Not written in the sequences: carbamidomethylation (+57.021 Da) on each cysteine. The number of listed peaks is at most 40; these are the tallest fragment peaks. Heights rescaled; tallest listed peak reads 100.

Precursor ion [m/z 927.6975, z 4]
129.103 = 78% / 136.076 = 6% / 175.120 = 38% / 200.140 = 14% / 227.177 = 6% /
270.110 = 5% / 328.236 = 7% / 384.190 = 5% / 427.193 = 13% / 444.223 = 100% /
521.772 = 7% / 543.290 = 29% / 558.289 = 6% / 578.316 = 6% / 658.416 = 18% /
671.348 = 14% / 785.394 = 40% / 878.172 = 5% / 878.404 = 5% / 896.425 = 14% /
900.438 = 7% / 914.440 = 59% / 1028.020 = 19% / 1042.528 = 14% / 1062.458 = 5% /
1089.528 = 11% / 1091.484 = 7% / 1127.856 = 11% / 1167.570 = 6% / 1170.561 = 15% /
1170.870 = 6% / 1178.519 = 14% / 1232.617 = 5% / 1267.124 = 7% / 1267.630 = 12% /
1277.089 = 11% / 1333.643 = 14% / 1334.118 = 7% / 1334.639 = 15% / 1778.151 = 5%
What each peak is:
y1	175.120
y4	444.223
y5	543.290
y6	671.348
y7	785.394
y8	914.440
y9	1042.528
y9^2+	521.772
y10^2+	578.316
y17^2+	1028.020
y21^2+	1267.124
b2	200.140
b3	328.236
b5	558.289
b9	1062.458
b18^2+	1091.484
b21^2+	1277.089
b22^2+	1333.643
y4-NH3	427.193
y7-H2O^2+	384.190
y8-H2O	896.425
y11-NH3	1267.630
int PGD	270.110
immonium Y	136.076
Proposed peptides:
  AKKDDMDEEISIYDGRWEIEELKENQVPGDR (prob. 99%)
Modified residues: none
Theoretical neutral mass: 3706.7421 Da
Error: +5.1 ppm
Intensity explained: 68%
Bonds covered: 15 of 30
Order taken from the database: A1-K2, M6-E9, S11-D14, G15-E18, I19-E21, P28-D30

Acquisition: The analysed material came from Homo sapiens. Enzyme used for proteolysis: trypsin. Fragmentation was done with HCD.